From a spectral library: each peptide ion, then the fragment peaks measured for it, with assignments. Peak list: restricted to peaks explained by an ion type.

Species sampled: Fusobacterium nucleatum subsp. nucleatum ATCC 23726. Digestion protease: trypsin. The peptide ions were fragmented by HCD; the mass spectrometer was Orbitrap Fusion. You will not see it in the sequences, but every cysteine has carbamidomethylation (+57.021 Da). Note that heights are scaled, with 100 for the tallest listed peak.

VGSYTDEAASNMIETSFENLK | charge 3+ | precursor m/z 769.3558
244.129	11	b(3)
260.197	14	y(2)
357.214	21	y(3)-NH3
364.151	16	internal-SFE
374.241	35	y(3)
391.162	19	internal-FEN
485.273	13	y(4)-H2O
503.284	35	y(4)
650.353	44	y(5)
737.385	43	y(6)
752.311	12	b(7)
805.337	14	b(8)-H2O
823.350	20	b(8)
838.432	63	y(7)
876.372	11	b(9)-H2O
894.385	15	b(9)
949.464	33	y(8)-H2O
963.407	12	b(10)-H2O
967.474	100	y(8)
1077.449	15	b(11)-H2O
1080.558	33	y(9)
1095.458	18	b(11)
1226.502	18	b(12)
Reliability: 99%